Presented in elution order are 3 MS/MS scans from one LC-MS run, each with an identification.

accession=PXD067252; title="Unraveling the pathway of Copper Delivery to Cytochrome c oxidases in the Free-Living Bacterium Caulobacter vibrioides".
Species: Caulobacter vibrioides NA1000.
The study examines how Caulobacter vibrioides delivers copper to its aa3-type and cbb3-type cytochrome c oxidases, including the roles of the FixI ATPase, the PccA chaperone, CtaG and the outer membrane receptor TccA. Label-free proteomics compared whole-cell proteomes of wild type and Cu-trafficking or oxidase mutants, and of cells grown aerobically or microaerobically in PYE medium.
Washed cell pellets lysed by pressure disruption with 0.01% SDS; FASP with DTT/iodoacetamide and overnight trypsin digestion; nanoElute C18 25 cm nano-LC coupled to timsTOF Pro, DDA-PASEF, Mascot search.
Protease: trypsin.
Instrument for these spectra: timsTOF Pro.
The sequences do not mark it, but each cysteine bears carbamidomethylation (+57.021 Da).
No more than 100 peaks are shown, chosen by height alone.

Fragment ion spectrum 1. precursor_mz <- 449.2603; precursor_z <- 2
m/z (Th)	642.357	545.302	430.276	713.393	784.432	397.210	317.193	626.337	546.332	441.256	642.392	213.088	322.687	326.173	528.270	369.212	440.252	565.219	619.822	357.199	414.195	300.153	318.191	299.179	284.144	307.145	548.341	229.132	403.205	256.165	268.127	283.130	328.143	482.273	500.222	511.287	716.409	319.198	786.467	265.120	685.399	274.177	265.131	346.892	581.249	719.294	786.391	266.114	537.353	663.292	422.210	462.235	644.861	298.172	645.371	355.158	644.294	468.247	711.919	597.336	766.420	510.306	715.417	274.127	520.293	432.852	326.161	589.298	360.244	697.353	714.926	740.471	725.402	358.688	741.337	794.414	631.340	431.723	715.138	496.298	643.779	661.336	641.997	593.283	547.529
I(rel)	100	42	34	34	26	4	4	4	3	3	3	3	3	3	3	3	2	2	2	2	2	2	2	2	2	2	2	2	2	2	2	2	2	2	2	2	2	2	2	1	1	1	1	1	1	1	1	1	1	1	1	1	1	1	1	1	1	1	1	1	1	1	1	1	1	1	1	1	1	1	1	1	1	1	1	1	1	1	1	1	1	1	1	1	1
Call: LAAPDIAAR - almost certain, 99%
Observed mass: 896.506 Da
Peak identities:
ion	m/z
int PD	213.09
y2-NH3	229.13
b3	256.17
y3-H2O	299.18
int DIA	300.15
y3	317.19
int PDI	326.17
int AAPD	355.16
y7++	357.20
int APDI	397.21
y4	430.28
prec-H2O++	440.25
b5	468.25
y5	545.30
y6	642.36
y7	713.39
y8-H2O	766.42
y8	784.43

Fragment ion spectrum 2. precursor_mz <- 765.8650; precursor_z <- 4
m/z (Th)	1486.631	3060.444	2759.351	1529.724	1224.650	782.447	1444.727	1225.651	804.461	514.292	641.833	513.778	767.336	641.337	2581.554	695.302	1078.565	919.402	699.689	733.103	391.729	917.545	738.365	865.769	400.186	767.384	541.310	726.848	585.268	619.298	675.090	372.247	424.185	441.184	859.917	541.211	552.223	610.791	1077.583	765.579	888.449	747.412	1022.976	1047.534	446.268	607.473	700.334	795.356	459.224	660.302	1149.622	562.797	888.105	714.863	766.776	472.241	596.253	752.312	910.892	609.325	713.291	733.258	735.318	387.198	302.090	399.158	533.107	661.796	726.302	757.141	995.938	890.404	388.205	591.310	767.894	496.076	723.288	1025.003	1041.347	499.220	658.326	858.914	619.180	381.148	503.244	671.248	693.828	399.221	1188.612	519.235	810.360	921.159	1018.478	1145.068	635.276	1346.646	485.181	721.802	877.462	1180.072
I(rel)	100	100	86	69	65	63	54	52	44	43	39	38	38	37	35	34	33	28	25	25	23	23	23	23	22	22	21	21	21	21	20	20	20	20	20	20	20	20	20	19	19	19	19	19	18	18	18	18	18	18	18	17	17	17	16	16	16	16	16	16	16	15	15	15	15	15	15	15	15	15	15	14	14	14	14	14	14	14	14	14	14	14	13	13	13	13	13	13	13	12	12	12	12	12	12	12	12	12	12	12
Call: DDAPAMTAGHHIGDNIYGPTPM[Oxidation]PAVKPDR - highly likely, 90%
Observed mass: 3059.431 Da
Peak identities:
ion	m/z
b4-H2O	381.15
y3	387.20
y7++	391.73
b4	399.16
int IGDN	400.19
y9++	513.78
y12++	641.34
y12++ iso1	641.83
b14++	695.30
b15++	752.31
y7	782.45
y25+++	888.11
b17++	890.40
y19++	1047.53
y22++	1180.07
y11	1224.65
y11 iso1	1225.65
y13	1444.73
b15-NH3	1486.63
y26	2759.35
prec	3060.44

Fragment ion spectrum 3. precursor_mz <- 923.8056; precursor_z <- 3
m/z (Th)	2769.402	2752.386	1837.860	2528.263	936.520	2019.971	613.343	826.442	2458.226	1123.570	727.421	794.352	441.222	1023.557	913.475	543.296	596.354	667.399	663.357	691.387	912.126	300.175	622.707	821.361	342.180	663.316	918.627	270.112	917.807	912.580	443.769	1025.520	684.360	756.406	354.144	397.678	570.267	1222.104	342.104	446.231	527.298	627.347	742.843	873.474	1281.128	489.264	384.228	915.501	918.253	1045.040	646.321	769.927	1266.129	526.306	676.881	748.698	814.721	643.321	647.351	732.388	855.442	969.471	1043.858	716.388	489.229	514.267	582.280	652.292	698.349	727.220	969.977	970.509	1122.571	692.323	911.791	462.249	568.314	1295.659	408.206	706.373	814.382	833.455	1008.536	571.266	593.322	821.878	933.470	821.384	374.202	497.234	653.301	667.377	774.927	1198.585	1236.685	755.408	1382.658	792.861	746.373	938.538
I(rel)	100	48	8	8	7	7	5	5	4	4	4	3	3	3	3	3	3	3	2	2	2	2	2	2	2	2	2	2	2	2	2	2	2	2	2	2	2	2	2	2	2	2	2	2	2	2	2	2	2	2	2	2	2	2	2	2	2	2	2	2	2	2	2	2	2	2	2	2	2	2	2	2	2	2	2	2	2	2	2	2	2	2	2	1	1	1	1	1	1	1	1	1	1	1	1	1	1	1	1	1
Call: QIAGGVHGLVPVGTTGETSTLSHEEHR - highly likely, 90%
Observed mass: 2768.395 Da
Peak identities:
ion	m/z
y6++	397.68
y3	441.22
b6	526.31
y4	570.27
b7-NH3	646.32
y11++	663.32
b7	663.36
y14++	792.86
y6	794.35
y15++	821.38
y15++ iso1	821.88
b9	833.46
b10-NH3	915.50
prec-H2O+++	917.81
y19++	1025.52
y20-H2O++	1045.04
y21++	1122.57
y12	1382.66
y17	1837.86
b25	2458.23
y25	2528.26
prec	2769.40